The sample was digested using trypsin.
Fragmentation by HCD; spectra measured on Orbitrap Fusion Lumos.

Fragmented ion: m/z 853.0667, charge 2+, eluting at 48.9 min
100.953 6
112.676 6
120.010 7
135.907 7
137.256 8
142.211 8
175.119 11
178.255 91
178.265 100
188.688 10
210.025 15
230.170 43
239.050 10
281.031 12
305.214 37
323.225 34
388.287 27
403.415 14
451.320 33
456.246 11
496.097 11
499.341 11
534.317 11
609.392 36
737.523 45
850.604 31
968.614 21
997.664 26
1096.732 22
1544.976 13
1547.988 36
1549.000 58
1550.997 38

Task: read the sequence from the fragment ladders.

The precursor's neutral mass is 1704.119 Da, given m/z 853.0667 and charge 2+.

y-ion series, C-terminus onward, starting at 19.018 (water plus a proton):
y1 451.320: +432.302 = K(+304.21)
y3 609.392: +158.072 = perhaps A + S, or G + T (order unknown)
y(n) 968.614: +359.222 = unidentified residues
Whole peptide (MH+) minus the last y ion: 736.51 = K(+304.21) with the terminal +304.21

b series, read from the N-terminus, starting from a proton (1.007):
b1 737.523: +736.516 = K(+304.21) with the terminal +304.21
b2 850.604: +113.081 = L/I
b3 997.664: +147.060 = F
b4 1096.732: +99.068 = V
The whole peptide (MH+ - H2O) lies 590.38 above the last b ion, matching unidentified residues

That gives (tmtpro)-K(tmtpro)LFV[158.072]K(tmtpro); these steps do not settle the rest. Read L as L or I.

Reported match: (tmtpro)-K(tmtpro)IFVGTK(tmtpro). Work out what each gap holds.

Gap 158.072 -> GT (158.069)
The peptide's calculated mass is 1704.112 Da.

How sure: 95%
Interpreted peaks:
451.320  y1 +K(tmtpro)
609.392  y3 +GT
968.614  y6 +IFV
737.523  b1 +(tmtpro)-K(tmtpro)
850.604  b2 +I
997.664  b3 +F
1096.732  b4 +V
305.214  cleaved tag